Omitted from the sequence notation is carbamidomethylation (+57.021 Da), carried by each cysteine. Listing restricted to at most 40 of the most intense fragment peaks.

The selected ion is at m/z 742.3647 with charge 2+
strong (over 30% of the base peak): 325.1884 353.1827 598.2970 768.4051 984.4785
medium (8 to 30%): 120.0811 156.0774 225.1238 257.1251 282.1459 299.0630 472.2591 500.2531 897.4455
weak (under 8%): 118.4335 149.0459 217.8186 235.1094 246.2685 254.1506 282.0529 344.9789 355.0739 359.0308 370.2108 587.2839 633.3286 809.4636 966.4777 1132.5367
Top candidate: [-17.0265]-QIGAFSEGINNLTH [99%]
Modified residues: cyclisation to pyroglutamate on the N-terminus
Theoretical neutral mass: 1482.7103 Da
Precursor error: +3.1 ppm
Bond coverage: 10 of 13
Protein match: Liprin-beta-1 (PPFIBP1, Q86W92)
Precursor neutral mass: 1482.715 Da
Stretches of unproven order: Q1-I2, G8-I9
Identified fragments: [(120.08, "Imm-F"), (156.08, "y1"), (225.12, "b2"), (235.11, "internal FS"), (254.15, "a3"), (257.13, "y2"), (282.15, "b3"), (325.19, "a4"), (353.18, "b4"), (370.21, "y3"), (472.26, "a5"), (500.25, "b5"), (587.28, "b6"), (598.30, "y5"), (768.41, "y7"), (897.45, "y8"), (984.48, "y9")]

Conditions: The biological source of the sample is Homo sapiens. Ion dissociation was performed by HCD.